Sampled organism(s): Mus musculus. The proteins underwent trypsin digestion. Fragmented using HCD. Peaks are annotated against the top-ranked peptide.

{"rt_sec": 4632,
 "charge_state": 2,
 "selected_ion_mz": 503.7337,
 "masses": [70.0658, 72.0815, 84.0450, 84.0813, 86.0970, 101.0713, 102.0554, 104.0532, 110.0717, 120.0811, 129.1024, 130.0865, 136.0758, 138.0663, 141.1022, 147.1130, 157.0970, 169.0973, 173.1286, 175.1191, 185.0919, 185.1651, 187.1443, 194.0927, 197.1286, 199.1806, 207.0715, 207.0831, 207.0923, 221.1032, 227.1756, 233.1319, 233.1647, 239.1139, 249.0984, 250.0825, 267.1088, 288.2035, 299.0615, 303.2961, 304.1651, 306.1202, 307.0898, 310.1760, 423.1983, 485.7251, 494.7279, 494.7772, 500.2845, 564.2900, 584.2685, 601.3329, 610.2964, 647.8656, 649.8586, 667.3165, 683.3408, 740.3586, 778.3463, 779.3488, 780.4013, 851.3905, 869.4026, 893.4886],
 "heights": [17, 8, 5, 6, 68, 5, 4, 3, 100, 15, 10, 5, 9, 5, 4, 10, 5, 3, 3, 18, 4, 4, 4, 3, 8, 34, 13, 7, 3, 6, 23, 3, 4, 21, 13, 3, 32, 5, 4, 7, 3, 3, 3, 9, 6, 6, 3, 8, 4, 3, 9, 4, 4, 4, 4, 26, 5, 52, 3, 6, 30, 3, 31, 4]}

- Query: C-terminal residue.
  Arginine, i.e. R.

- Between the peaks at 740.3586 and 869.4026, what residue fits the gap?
  Here the gap is 129.0440, a match for glutamate (E) with its residue mass of 129.0426.

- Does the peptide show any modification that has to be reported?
  Yes. Modification(s): methylthio (MMTS) blocking on C7.

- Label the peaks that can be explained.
  imm. H	110.0717
imm. L/I	86.0970
y6	740.3586
b2	267.1088
y7	869.4026
a2	239.1139
y1	175.1191
imm. F	120.0811
b2-H2O	249.0984
internal GV-CO	129.1024
y4	584.2685
imm. V	72.0815
b4	423.1983
imm. E-H2O	84.0450
internal GV	157.0970
imm. E	102.0554
y2-NH3	307.0898
internal GVF	304.1651
b3-H2O	306.1202
y7-H2O	851.3905
parent-H2O 2+	494.7279

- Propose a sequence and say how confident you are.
  HEGVFIC(mmts)R (confidence 0.99)

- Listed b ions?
  b2 and b4.

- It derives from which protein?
  rRNA 2'-O-methyltransferase fibrillarin (Fbl, P35550), residues 99 to 106.

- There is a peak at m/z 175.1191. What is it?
  The signal at m/z 175.1191 is annotated y1: the last residue (R), charge 1+.

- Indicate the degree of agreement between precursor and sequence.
  Theoretical m/z = 503.7335, thus error = +0.4 ppm.